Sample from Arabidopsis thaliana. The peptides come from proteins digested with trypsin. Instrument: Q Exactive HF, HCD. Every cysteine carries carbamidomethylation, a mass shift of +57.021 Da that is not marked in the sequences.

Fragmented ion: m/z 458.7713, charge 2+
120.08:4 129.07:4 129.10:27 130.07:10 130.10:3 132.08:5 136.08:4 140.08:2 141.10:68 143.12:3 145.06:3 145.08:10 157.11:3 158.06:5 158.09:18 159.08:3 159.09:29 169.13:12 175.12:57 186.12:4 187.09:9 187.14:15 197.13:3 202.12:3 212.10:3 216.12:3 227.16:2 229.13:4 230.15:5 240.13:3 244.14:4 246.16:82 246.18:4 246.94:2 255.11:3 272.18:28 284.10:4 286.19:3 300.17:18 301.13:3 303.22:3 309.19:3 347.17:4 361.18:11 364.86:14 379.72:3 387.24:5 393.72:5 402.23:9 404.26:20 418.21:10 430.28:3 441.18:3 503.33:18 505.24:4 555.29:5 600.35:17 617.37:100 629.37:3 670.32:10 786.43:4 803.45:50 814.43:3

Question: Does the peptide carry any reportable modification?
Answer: No, there is none to report.

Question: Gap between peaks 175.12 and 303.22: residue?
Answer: The interval measures 128.10 and matches lysine (K), residue mass 128.09.

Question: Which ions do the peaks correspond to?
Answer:
617.37 → y5
175.12 → y1
803.45 → y6
159.09 → immonium W
272.18 → a2
404.26 → y3
503.33 → y4
158.09 → y1-17
300.17 → b2
600.35 → y5-17
402.23 → y6^2
387.24 → y3-17
393.72 → y6-17^2
230.15 → int TK
786.43 → y6-17
301.13 → int WN
157.11 → y1-18
309.19 → y5^2
303.22 → y2
286.19 → y2-17

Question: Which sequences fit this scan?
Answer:
1. IWNVTKR	secure

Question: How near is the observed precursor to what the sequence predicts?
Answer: Theoretical m/z 458.7718; mass error -1.1 ppm.